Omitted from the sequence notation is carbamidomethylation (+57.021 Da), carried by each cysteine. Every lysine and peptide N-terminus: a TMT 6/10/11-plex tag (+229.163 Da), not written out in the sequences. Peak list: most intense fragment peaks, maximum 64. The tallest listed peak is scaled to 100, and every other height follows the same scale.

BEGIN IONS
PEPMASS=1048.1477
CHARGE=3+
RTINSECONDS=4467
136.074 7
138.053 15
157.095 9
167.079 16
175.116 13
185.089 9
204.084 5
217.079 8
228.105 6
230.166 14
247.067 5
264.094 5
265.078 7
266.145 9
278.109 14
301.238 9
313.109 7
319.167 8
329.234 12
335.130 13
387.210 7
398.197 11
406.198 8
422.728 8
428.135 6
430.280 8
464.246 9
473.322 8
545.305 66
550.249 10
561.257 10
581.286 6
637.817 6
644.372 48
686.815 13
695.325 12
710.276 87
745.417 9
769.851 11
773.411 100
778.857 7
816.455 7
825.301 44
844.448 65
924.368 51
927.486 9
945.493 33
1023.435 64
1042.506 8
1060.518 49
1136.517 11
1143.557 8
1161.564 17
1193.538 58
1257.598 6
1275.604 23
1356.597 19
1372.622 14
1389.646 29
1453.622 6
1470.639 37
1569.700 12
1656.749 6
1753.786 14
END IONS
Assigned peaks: 136.07 Imm-Y, 157.10 int(PS-CO), 167.08 int(PS-H2O), 175.12 y1, 185.09 int(PS), 217.08 int(TD), 230.17 intact tag, 278.11 int(NY), 301.24 a1, 319.17 y3, 329.23 b1, 335.13 int(NYG), 398.20 int(NPSV), 406.20 y4, 430.28 b2, 545.31 b3, 550.25 y6, 561.26 int(PSVNY), 644.37 b4, 710.28 y7, 745.42 a5, 773.41 b5, 816.46 a6, 825.30 y8, 844.45 b6, 924.37 y9, 927.49 b7-H2O, 945.49 b7, 1023.44 y10, 1042.51 b8-H2O, 1060.52 b8, 1136.52 y11, 1143.56 b9-H2O, 1161.56 b9, 1193.54 y12, 1257.60 b10-H2O, 1275.60 b10, 1356.60 y13, 1372.62 b11-NH3, 1389.65 b11, 1453.62 y14-NH3, 1470.64 y14, 1569.70 y15, 1656.75 y16, 1753.79 y17
Sequence: VTDVEATDTNNPSVNYGIVVDCGSSGSR
Confidence: firm, 99%
Could also be: none
Error: -16.2 ppm
Explained intensity: 88%
Measured neutral mass: 3141.421 Da

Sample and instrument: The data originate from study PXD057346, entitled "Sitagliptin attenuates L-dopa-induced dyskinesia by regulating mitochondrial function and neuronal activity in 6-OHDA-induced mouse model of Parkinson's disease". Organism of origin: Mus musculus. Experimental condition: run type: fraction series; material: striatum; mixed conditions: vehicle + L-dopa and sitagliptin + L-dopa; fraction: fraction 05. Protein digestion was performed with trypsin. These are HCD spectra acquired on Orbitrap Exploris 240.